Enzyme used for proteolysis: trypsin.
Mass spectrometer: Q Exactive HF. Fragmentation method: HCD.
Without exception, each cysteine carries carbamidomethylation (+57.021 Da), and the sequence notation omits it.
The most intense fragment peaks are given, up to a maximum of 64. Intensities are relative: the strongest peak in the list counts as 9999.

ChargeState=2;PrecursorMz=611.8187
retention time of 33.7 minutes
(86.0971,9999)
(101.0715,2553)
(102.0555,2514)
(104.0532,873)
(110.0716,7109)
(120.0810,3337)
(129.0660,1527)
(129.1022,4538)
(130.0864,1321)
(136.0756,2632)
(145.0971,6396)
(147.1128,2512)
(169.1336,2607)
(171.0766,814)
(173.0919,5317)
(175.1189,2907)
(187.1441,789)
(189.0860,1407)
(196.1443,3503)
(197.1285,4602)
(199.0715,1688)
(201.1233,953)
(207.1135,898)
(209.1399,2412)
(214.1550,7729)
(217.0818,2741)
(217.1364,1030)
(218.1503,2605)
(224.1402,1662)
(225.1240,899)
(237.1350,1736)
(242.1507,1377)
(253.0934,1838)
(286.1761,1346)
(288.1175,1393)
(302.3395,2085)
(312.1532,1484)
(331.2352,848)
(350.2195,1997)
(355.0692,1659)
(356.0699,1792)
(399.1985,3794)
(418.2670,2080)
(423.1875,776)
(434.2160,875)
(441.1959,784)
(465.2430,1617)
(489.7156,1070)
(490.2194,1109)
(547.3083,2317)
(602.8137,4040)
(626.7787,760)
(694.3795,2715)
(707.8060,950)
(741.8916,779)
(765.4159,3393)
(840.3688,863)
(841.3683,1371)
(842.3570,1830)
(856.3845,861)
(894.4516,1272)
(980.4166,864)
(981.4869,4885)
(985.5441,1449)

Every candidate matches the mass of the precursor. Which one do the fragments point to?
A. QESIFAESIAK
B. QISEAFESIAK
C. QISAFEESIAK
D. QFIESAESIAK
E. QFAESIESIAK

The answer is B. b and y ions matched: 6 for A, 10 for B, 8 for C, 5 for D and 5 for E.

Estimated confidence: 99%
Identified fragments: {"86.0971": "imm(L/I)", "101.0715": "a1+", "102.0555": "imm(E)", "120.0810": "imm(F)", "129.1022": "y1-H2O+", "130.0864": "y1-NH3+", "147.1128": "y1+", "201.1233": "y2-NH3+", "214.1550": "a2+", "218.1503": "y2+", "224.1402": "b2-H2O+", "225.1240": "b2-NH3+", "242.1507": "b2+", "288.1175": "internal SEA", "312.1532": "b3-NH3+", "331.2352": "y3+", "418.2670": "y4+", "441.1959": "b4-NH3+", "547.3083": "y5+", "602.8137": "precursor-H2O++", "694.3795": "y6+", "765.4159": "y7+", "894.4516": "y8+", "981.4869": "y9+"}